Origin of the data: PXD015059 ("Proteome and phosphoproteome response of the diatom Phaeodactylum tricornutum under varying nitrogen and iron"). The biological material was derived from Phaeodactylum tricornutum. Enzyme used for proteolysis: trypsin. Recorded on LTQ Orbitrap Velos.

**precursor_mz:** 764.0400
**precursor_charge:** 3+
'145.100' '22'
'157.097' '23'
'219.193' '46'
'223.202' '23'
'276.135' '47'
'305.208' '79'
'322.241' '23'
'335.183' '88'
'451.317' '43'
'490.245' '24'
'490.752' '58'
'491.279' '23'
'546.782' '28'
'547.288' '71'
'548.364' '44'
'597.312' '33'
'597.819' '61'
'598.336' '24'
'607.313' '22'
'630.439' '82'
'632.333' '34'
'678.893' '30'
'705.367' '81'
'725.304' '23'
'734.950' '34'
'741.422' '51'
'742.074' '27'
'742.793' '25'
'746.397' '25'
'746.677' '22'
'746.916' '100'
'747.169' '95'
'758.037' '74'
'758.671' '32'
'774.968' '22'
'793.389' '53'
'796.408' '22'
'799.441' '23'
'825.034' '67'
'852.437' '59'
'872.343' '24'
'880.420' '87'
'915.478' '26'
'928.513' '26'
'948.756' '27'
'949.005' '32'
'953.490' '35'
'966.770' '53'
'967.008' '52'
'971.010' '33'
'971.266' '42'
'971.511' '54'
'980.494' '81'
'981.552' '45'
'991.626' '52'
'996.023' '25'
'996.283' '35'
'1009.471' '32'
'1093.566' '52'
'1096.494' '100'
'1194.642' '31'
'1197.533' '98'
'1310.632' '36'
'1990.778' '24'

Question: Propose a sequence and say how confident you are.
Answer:
1. [iTRAQ8plex]-GDEVFQLTSESGQ[Deamidated]FGVER [95%]

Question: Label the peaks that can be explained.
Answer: 607.31 y5, 705.37 b4, 758.04 p-H2O^3, 793.39 y7, 852.44 b5, 880.42 y8, 980.49 b6, 1009.47 y9, 1093.57 b7, 1096.49 y10, 1194.64 b8, 1197.53 y11, 1310.63 y12

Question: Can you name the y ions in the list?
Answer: y5, y7, y8, y9, y10, y11 and y12.

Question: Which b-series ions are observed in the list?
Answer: b4, b5, b6, b7 and b8.

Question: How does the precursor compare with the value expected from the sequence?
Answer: From the calculated m/z, 764.0429, an error of -3.8 ppm follows.

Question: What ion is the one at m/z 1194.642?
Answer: Peak at m/z 1194.642, assigned b8: the first 8 residues (GDEVFQLT), charge 1+.